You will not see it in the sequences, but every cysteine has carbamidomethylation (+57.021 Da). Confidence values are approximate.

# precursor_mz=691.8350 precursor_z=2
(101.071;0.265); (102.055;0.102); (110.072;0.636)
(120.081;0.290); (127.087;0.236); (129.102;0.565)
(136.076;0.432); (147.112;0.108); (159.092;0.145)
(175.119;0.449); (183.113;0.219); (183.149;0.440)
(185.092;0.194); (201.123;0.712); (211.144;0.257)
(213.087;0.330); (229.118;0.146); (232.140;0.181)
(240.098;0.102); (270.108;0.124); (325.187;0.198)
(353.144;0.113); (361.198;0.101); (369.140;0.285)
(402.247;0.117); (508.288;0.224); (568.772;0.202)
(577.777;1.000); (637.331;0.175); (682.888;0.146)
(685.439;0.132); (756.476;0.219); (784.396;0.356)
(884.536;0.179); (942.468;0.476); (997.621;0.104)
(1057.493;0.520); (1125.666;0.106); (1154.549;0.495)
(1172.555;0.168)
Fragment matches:
ion	m/z
y1	175.119
y2	232.140
y4	508.288
y5	637.331
y6	784.396
y8	942.468
y9	1057.493
y10	1154.549
y10++	577.777
b2	229.118
y10-H2O++	568.772
a1	102.055
a2	201.123
int. PD-CO	185.092
int. PD	213.087
int. PDG	270.108
imm F	120.081
imm Y	136.076
Matches:
1. EVPDGTFEYLGR - 0.99
Modified residues: none | Chemical formula: C62H91N15O21 | Monoisotopic mass: 1381.6514 Da | Intensity explained: 57% | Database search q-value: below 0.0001 | Source protein: Amino acid adenyltransferase (MXAN_4305, Q1D4E3) | Position in protein: 390-401 | Species: Myxococcus xanthus | Measured neutral mass: 1381.655 Da

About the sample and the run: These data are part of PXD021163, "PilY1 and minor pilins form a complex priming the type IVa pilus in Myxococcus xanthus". Material from Myxococcus xanthus DK 1622 was analysed. Conditions of this sample: strain: DK1622 derivative. Cleaved with trypsin. Mass spectrometer: Q Exactive.